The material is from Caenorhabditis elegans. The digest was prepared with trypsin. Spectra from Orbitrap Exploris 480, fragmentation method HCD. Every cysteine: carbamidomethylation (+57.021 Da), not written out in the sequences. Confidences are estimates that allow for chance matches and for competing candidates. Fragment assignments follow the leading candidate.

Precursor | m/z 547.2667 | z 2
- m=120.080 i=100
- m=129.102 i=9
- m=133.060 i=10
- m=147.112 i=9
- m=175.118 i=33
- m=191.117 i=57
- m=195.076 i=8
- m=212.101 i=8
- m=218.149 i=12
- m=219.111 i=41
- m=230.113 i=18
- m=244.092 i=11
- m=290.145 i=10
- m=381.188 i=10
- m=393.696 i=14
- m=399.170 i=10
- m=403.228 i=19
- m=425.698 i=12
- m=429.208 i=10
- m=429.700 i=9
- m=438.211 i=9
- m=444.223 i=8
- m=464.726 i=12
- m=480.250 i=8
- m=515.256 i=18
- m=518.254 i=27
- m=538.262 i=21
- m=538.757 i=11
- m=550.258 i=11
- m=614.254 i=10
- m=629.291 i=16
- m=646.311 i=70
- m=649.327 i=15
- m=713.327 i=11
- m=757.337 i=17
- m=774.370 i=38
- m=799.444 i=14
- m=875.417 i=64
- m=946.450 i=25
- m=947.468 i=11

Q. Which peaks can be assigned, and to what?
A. 175.118: y1+ | 290.145: y2+ | 403.228: y3+ | 518.254: y4+ | 646.311: y5+ | 774.370: y6+ | 875.417: y7+ | 438.211: y7++ | 946.450: y8+ | 219.111: b2+ | 629.291: y5-NH3+ | 757.337: y6-NH3+ | 429.208: y7-H2O++ | 429.700: y7-NH3++ | 464.726: y8-H2O++ | 191.117: a2+ | 538.262: p-H2O++ | 212.101: internal TQ-H2O | 230.113: internal TQ | 244.092: internal QD | 120.080: imm(F)

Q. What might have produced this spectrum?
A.
* FATQQDIDR | very strong